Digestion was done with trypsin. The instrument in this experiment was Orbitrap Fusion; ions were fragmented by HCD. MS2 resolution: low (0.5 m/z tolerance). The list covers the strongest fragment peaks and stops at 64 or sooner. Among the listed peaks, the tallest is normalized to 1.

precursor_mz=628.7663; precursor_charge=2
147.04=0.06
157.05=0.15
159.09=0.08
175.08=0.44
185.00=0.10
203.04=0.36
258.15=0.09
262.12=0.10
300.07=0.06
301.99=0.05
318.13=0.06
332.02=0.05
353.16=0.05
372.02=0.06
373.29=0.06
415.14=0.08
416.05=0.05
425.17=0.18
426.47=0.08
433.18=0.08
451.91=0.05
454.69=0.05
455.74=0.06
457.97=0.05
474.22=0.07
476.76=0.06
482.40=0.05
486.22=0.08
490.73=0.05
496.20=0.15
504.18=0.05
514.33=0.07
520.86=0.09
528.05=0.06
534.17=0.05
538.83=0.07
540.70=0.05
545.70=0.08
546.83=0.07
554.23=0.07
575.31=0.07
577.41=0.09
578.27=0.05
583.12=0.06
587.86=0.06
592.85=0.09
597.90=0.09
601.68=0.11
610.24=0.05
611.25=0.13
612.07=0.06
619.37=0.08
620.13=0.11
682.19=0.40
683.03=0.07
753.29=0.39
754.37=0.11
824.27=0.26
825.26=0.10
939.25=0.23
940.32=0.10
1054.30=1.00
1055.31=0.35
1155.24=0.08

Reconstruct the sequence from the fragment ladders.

At charge 2+, a precursor m/z of 628.7663 gives a neutral mass of 1255.518 Da.

y series, reading in from the C-terminus, initial value water plus a proton (19.018):
y1 147.04: +128.02 = K/Q
y2 262.12: +115.08 = D
y3 425.17: +163.05 = Y
y4 496.20: +71.03 = A
y? 682.19: +185.99 = a gap consistent with W, or A + D, or E + G, or S + V
y? 753.29: +71.10 = A
y? 824.27: +70.98 = A
y? 939.25: +114.98 = D
y? 1054.30: +115.05 = D
Remainder from the last y ion to MH+: 202.23 = a gap consistent with A + M, or D + S, or T + T

b series from the N-terminal end, starting value H+ (1.007):
b2 203.04: +202.03 = a gap consistent with A + M, or D + S, or T + T
b3 318.13: +115.09 = D
b4 433.18: +115.05 = D
b5 504.18: +71.00 = A
b6 575.31: +71.13 = A

Putting the steps together: (202.03 Da)DDAA(185.99 Da)AYD(K/Q). This is not a full sequence.

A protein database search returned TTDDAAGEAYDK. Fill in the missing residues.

202.03 Da is TT, whose residues add up to 202.095.
185.99 Da is GE, whose residues add up to 186.064.
Whole peptide: calculated 1255.520 Da, measured 1255.518.

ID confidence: secure
What each peak is: 147.04: y1, 262.12: y2, 425.17: y3, 496.20: y4, 682.19: y6, 753.29: y7, 824.27: y8, 939.25: y9, 1054.30: y10, 203.04: b2, 318.13: b3, 433.18: b4, 504.18: b5, 575.31: b6, 185.00: b2-H2O, 300.07: b3-H2O, 415.14: b4-H2O, 486.22: b5-H2O, 175.08: a2, 683.03: y6 isotope, 754.37: y7 isotope, 825.26: y8 isotope, 940.32: y9 isotope, 1055.31: y10 isotope